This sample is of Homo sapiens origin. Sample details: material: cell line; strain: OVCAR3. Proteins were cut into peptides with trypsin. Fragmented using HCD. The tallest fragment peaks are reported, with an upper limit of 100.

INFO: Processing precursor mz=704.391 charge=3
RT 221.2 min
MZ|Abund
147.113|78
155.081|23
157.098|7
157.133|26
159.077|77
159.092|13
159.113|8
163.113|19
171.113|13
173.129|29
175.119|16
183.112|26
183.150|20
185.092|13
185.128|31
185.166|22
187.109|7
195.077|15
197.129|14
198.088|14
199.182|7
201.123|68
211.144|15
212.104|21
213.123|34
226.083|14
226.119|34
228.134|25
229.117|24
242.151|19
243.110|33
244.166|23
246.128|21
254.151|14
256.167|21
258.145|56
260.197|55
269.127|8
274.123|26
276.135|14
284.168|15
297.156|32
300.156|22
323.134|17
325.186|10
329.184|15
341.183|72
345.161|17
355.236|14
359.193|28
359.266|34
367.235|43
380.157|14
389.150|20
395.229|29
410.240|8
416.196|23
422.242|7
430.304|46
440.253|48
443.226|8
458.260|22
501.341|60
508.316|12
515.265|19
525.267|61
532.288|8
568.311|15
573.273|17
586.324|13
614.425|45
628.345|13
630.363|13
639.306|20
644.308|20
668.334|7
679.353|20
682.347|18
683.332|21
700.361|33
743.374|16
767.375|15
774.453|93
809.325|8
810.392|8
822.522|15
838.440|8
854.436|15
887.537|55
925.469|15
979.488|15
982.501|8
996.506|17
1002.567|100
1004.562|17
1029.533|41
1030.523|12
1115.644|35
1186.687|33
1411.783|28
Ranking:
1. SAVTVQNPGAALDLC(cam)IAAVIK | 0.99
Modified residues: carbamidomethylation on C15
Elemental formula: C92H159N25O29S
Calculated mass: 2110.1456 Da
Explained intensity: 71%
From protein: Nucleolus and neural progenitor protein (NEPRO, Q6NW34)
Residues: 24-44
Organism: Homo sapiens
Measured neutral mass: 2110.151 Da
What each peak is: y1 (147.113), int(PG) (155.081), int(AL-CO) (157.133), b2 (159.077), int(AV) (171.113), int(VT-CO) (173.129), int(VT-H2O) (183.112), int(AL) (185.128), int(VT) (201.123), int(NP) (212.104), int(PGA) (226.119), int(VQ) (228.134), int(LD) (229.117), int(AAV) (242.151), int(QN) (243.110), int(LC(cam)-CO) (246.128), int(AAL) (256.167), b3 (258.145), y2 (260.197), int(NPG) (269.127), int(LC(cam)) (274.123), int(PGAA) (297.156), int(ALD) (300.156), int(TVQ) (329.184), b4-H2O (341.183), int(C(cam)IA) (345.161), int(IAAV) (355.236), b4 (359.193), y3 (359.266), int(DLC(cam)) (389.150), int(PGAAL) (410.240), int(C(cam)IAA) (416.196), y4 (430.304), b5-H2O (440.253), int(TVQN) (443.226), b5 (458.260), y5 (501.341), int(PGAALD) (525.267), b6-H2O (568.311), b6 (586.324), y6 (614.425), b7-H2O (682.347), b7-NH3 (683.332), b7 (700.361), y7 (774.453), b9 (854.436), y8 (887.537), b10 (925.469), b11-NH3 (979.488), b11 (996.506), y9 (1002.567), y10 (1115.644), y11 (1186.687), y14 (1411.783)